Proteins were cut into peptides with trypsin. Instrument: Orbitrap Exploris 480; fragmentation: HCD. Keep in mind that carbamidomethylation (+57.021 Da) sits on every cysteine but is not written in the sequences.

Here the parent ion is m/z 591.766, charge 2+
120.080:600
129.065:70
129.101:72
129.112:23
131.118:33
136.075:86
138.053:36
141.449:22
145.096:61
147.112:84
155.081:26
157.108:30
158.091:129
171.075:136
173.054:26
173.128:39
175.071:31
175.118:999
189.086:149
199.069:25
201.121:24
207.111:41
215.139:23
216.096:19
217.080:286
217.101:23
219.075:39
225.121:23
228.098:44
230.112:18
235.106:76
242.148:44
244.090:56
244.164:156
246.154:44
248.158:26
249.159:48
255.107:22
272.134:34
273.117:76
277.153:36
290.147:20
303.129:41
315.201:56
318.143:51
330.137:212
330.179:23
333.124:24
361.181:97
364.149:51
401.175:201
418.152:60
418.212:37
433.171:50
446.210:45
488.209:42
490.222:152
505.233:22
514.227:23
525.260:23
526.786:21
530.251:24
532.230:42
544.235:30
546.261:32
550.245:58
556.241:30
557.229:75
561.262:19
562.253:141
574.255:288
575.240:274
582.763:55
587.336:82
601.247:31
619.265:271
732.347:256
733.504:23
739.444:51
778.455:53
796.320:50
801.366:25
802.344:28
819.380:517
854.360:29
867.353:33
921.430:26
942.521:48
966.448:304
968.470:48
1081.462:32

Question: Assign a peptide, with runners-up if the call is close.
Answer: TDFSLEEGER
Conf.: 0.99

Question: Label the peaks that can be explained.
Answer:
120.080: imm. F
129.112: imm. R
157.108: y1-H2O
158.091: y1-NH3
173.128: SL-CO internal
175.118: y1
189.086: a2
199.069: b2-H2O
201.121: SL internal
207.111: FS-CO internal
217.080: b2
235.106: FS internal
361.181: y3
364.149: b3
433.171: b4-H2O
490.222: y4
532.230: y9-H2O 2+
582.763: precursor-H2O 2+
619.265: y5
732.347: y6
801.366: y7-H2O
819.380: y7
966.448: y8

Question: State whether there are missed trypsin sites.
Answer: No.

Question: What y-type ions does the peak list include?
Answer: y1, y3, y4, y5, y6, y7 and y8.

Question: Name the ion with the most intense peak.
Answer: m/z 175.118 is y1: the last residue (R), charge 1+.

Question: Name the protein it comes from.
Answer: Microtubule-actin cross-linking factor 1 (vab-10, A0A1N7SYP3), residues 895 to 904 (not unique: other genes encoding it, 2).